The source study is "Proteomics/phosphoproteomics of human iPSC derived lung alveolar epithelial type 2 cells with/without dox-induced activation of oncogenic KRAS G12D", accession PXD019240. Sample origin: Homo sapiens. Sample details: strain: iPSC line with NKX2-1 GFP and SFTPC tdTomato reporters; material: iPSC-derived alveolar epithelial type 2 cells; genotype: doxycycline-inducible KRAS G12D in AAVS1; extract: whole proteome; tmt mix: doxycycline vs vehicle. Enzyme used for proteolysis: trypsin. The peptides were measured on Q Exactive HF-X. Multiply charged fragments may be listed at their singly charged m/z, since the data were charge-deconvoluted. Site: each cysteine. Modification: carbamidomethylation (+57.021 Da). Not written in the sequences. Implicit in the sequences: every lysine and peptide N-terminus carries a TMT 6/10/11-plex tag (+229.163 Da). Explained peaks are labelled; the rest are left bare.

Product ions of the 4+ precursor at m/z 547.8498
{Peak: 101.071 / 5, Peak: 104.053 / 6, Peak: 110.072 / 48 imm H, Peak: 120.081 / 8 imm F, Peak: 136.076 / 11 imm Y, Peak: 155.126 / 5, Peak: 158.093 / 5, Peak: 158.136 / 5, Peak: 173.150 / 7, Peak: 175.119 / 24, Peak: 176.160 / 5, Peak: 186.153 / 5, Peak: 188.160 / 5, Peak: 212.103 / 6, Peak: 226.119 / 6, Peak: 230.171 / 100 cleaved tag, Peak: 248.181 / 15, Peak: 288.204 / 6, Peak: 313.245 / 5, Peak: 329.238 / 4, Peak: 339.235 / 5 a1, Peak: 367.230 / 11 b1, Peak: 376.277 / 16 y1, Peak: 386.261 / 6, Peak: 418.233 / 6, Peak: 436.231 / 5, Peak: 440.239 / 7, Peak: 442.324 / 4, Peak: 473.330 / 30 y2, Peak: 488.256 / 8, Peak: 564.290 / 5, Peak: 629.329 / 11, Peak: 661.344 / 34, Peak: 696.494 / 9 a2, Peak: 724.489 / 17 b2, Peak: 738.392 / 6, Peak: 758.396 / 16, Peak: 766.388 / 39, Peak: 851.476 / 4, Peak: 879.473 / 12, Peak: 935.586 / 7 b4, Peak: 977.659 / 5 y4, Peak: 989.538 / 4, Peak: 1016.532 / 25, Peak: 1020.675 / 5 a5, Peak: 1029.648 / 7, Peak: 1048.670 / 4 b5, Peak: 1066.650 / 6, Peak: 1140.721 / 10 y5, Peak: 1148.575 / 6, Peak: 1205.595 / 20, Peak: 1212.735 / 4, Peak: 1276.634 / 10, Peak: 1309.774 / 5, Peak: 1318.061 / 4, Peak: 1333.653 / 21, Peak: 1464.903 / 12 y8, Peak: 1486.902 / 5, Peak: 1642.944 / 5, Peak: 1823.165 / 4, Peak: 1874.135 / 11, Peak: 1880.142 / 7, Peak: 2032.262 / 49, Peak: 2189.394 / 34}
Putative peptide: HKPNIYFKPK
P(correct): 0.99
Close rivals: none found
Elemental formula: C94[13C]16H174N20[15N]4O21
Precursor mass error: -0.1 ppm
Explained intensity: 37%
Backbone bonds with an ion: 7 of 9
Protein: Developmentally-regulated GTP-binding protein 2 (DRG2, P55039)
Residues: 173-182
Measured neutral mass: 2187.370 Da